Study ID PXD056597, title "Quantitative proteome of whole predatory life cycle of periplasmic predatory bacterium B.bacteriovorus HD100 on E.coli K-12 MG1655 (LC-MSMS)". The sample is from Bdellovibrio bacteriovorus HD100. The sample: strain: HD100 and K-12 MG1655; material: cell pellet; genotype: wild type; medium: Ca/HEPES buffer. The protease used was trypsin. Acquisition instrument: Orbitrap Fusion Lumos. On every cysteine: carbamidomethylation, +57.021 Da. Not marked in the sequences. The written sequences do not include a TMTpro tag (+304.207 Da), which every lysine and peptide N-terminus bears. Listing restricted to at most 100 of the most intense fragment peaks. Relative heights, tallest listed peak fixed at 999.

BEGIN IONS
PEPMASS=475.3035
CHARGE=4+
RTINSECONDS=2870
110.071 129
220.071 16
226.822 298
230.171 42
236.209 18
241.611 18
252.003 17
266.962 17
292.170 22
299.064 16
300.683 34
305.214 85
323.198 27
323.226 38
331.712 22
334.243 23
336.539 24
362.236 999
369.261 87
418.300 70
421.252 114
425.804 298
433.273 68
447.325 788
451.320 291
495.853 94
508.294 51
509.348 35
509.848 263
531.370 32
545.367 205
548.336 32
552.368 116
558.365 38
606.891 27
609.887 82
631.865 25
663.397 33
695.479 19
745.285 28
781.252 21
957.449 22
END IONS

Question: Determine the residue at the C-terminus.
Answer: Lysine [K].

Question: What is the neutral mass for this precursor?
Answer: Result 1897.185 Da; calc: (m/z − 1.00728) × 4.

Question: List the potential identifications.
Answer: KLPAAEQTK
Confidence in the match: firm

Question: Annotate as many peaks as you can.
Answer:
- 425.804: b2²⁺
- 451.320: y1
- 509.848: b4²⁺
- 545.367: b5²⁺
- 552.368: y2
- 369.261: b1²⁺
- 305.214: cleaved tag
- 609.887: b6²⁺
- 663.397: y3-NH3
- 331.712: y3-H2O²⁺

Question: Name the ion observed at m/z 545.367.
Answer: You are looking at b5²⁺ at m/z 545.367, which corresponds to the first 5 residues (KLPAA), charge 2+.

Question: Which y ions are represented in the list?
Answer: y1 and y2.

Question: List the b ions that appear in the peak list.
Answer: b1, b2, b4, b5 and b6.